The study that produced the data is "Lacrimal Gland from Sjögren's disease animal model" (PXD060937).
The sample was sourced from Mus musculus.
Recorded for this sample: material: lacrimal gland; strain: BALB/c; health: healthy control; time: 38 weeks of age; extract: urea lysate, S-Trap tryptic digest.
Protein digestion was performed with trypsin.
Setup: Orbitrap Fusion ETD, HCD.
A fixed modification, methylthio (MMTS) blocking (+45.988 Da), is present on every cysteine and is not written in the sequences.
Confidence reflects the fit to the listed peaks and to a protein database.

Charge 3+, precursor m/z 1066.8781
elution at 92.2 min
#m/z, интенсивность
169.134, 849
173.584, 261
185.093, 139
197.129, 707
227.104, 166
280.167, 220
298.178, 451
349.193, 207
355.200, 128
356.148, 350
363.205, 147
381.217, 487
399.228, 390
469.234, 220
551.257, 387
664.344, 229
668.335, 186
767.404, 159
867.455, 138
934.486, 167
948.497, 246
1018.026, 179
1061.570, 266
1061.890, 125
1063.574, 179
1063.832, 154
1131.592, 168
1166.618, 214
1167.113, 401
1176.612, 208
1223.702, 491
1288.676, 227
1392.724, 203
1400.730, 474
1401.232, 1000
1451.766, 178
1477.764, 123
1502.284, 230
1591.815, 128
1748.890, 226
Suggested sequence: PVTTPEEIAQVATISANGDKDIGNIISDAMK
How sure: good
Elemental formula: C136H228N36O50S
Calculated mass: 3197.6126 Da
Error: -0.0 ppm
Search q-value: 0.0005
From protein: 60 kDa heat shock protein, mitochondrial (Hspd1, P63038)
Precursor neutral mass: 3197.612 Da
Fragment assignments:
| m/z | ion |
|---|---|
| 169.134 | a2 |
| 197.129 | b2 |
| 227.104 | int(PE) |
| 280.167 | b3-H2O |
| 298.178 | b3 |
| 349.193 | y3 |
| 356.148 | int(PEE) |
| 381.217 | b4-H2O |
| 399.228 | b4 |
| 469.234 | int(PEEI) |
| 551.257 | y5 |
| 664.344 | y6 |
| 668.335 | int(PEEIAQ) |
| 867.455 | b8 |
| 948.497 | y9 |
| 1061.570 | y10 |
| 1166.618 | y23(2+) |
| 1167.113 | y23(2+)+i |
| 1176.612 | y11 |
| 1400.730 | y27(2+) |
| 1401.232 | y27(2+)+i |
| 1591.815 | b16-NH3 |
| 1748.890 | y17 |